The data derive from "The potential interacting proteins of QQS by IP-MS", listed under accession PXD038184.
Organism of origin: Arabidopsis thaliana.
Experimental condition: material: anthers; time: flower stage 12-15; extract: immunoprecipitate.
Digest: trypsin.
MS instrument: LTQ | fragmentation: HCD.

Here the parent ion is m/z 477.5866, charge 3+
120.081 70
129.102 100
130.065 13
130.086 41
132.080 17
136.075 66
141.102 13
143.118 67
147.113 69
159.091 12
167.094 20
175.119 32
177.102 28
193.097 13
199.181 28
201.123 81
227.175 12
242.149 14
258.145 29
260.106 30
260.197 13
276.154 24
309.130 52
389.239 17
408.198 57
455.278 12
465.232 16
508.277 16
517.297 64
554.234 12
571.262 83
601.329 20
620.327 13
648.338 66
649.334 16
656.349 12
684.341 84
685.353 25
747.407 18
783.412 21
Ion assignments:
mz,ion
147.113,y1+
276.154,y2+
389.239,y3+
517.297,y5+
648.338,y6+
747.407,y7+
309.130,b2+
408.198,b3+
571.262,b4+
684.341,b5+
783.412,b6+
129.102,y1-H2O+
130.086,y1-NH3+
258.145,y2-H2O+
554.234,b4-NH3+
656.349,a5+
242.149,int. GAI
260.106,int. MGA
136.075,imm Y
Match: [Carbamidomethyl]-NHVYLVMGAIEK
Confidence: 50%
Lower-ranked matches: NH[Carbamidomethyl]VYLVMGAIEK (25%)
Same sequence; the site is what is uncertain.
Observed mass: 1429.738 Da